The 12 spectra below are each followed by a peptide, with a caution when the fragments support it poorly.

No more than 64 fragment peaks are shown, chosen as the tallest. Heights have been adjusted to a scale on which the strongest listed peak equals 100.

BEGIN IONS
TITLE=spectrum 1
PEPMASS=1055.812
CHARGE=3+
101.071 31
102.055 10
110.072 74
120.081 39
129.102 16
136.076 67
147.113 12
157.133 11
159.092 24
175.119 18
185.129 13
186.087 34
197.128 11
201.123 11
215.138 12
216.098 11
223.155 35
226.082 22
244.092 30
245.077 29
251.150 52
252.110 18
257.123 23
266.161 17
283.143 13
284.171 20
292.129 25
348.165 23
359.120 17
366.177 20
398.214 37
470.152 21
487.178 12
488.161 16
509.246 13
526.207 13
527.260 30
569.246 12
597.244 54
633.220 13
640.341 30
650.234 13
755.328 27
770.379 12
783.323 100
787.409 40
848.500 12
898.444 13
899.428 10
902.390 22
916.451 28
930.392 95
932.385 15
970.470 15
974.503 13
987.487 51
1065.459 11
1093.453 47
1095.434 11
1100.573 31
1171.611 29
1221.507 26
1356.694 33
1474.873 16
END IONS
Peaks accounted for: -
Rank 1: no confident match

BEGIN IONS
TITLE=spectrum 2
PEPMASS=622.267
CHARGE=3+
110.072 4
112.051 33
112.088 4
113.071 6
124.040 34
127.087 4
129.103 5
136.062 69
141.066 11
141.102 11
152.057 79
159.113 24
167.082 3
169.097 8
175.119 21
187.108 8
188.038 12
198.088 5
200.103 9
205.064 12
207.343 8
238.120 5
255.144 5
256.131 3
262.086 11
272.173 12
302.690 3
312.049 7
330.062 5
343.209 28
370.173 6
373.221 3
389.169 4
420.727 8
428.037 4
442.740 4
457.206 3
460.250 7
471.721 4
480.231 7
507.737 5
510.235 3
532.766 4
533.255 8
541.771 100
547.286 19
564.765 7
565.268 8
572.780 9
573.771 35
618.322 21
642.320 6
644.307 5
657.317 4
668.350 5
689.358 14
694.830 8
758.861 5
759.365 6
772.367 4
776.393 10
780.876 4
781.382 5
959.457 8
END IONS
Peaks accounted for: -
Rank 1: no confident match

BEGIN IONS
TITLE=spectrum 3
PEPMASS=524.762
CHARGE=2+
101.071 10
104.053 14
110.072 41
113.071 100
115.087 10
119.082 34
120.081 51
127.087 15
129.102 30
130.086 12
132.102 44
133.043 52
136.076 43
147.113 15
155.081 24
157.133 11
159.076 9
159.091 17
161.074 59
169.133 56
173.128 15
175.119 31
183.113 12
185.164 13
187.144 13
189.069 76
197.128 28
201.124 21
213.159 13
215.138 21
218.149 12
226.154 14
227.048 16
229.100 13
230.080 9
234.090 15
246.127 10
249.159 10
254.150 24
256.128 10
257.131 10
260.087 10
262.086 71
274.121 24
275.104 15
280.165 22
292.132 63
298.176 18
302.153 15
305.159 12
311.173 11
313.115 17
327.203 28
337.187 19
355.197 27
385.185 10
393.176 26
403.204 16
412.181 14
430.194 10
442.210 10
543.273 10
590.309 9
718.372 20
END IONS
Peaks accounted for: -
Rank 1: not identified

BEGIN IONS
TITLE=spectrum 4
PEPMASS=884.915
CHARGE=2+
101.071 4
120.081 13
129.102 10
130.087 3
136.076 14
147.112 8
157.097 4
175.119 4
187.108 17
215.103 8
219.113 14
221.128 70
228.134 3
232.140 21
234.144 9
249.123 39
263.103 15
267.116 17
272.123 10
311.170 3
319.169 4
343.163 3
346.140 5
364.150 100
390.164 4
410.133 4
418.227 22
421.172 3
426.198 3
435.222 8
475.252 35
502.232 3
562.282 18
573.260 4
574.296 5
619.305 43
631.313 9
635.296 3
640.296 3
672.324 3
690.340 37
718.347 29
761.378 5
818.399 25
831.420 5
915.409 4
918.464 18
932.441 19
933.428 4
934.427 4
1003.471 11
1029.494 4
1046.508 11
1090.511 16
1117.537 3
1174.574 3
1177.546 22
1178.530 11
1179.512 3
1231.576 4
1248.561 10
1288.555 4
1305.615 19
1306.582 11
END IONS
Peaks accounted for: -
Rank 1: no peptide assigned

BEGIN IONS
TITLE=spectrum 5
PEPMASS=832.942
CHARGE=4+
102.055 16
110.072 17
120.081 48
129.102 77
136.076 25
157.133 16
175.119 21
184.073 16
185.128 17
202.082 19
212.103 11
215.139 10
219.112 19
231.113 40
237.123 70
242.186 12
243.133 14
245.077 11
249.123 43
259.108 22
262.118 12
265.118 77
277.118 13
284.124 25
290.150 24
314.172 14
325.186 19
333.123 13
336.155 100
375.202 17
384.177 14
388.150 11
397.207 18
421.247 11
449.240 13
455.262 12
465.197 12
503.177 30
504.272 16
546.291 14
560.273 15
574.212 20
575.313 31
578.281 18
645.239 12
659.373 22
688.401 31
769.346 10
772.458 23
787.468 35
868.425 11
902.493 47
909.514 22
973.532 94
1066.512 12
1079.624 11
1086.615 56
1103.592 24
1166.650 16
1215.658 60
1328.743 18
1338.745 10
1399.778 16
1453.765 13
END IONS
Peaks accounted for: -
Rank 1: unknown

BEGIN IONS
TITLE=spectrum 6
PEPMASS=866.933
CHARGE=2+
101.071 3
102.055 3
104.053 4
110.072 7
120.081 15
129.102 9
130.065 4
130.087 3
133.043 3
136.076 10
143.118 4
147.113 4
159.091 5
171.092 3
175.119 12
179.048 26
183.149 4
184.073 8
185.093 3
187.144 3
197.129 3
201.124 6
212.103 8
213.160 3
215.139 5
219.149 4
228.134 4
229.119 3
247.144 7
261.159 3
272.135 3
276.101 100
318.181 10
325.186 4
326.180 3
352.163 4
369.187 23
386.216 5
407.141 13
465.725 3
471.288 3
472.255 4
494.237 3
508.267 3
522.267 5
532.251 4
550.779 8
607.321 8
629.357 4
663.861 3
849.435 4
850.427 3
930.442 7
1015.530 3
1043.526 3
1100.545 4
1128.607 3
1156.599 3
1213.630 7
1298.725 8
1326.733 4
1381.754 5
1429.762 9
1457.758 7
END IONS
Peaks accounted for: -
Rank 1: no peptide assigned

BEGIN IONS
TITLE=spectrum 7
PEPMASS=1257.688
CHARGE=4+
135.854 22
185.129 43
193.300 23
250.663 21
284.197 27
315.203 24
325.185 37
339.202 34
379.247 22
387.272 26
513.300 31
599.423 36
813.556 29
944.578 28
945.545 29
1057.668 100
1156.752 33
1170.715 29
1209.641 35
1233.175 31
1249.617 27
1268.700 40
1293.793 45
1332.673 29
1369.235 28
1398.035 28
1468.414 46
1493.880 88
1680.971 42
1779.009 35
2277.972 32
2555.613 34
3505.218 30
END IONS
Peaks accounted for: -
Rank 1: no confident match

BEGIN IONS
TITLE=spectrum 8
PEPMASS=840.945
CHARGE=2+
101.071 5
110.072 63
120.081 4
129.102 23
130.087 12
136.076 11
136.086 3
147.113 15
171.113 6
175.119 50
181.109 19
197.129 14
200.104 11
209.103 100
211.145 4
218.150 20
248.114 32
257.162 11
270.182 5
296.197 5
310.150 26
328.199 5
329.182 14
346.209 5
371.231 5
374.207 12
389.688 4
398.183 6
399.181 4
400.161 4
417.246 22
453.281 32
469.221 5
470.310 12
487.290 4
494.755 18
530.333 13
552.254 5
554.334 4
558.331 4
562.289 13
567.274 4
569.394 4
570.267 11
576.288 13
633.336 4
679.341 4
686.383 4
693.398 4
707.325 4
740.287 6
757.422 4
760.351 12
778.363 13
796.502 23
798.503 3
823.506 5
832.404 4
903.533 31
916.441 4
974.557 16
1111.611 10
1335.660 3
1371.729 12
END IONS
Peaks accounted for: -
Rank 1: no confident match

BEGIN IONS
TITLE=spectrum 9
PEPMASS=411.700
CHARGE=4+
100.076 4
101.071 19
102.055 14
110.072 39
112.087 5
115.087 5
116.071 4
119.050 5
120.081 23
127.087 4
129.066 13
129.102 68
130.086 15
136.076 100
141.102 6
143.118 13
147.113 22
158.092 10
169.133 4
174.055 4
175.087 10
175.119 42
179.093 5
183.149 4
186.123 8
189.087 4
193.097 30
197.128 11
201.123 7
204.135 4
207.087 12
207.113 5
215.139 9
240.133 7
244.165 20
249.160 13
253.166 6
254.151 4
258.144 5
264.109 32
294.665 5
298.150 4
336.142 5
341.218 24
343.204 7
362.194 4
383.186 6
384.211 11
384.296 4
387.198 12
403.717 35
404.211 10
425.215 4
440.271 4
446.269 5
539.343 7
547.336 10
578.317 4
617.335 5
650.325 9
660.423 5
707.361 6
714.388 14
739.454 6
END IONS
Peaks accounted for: Imm-Y 136.076, y1-H2O 129.102, Imm-H 110.072, a2 193.097, y3 341.218, y1 147.113, y2 244.165, Imm-Q 101.071, y1-NH3 130.086, Imm-E 102.055, y10(3+) 383.186
Rank 1: GYYISEQTSHHPPK, probability 65%

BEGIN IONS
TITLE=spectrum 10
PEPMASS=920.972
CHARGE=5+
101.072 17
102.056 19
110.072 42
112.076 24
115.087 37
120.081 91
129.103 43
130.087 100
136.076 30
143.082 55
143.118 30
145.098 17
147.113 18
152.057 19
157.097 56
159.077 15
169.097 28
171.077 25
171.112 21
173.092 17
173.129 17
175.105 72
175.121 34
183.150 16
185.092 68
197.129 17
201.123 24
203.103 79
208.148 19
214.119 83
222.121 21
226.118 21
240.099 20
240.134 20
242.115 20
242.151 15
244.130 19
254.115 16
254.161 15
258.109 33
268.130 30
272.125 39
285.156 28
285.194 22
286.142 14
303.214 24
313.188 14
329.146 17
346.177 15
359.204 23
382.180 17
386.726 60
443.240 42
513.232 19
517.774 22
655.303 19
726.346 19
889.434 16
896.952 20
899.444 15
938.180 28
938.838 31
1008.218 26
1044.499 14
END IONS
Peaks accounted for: -
Rank 1: unassigned

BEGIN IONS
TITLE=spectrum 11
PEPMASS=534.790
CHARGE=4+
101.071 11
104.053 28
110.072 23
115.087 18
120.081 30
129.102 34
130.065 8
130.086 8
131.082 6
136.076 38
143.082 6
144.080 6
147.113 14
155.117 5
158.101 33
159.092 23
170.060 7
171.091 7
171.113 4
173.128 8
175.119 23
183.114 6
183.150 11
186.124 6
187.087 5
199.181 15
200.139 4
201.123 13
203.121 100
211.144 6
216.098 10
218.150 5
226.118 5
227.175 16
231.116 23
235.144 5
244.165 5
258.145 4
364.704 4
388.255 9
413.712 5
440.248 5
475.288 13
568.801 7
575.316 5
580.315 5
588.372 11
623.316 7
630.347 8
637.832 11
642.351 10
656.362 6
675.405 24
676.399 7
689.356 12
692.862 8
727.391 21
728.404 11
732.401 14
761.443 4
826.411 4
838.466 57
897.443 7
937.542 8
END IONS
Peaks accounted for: -
Rank 1: no confident match

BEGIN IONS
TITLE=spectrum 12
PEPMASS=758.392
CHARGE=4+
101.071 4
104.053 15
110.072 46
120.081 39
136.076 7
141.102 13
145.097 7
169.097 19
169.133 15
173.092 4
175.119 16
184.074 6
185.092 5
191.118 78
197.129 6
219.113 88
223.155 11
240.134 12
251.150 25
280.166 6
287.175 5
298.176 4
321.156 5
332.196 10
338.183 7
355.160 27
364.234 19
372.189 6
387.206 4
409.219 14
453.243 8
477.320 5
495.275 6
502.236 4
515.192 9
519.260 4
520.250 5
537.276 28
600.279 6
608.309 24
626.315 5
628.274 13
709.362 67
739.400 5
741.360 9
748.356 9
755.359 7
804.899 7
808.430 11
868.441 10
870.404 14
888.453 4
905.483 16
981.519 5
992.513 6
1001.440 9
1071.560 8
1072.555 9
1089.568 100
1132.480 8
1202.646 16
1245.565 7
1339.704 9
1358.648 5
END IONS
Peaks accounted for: -
Rank 1: unknown

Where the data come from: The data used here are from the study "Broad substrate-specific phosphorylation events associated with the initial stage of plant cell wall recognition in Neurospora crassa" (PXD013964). Origin (species): Neurospora crassa. Digested with trypsin. MS/MS acquired on Q Exactive.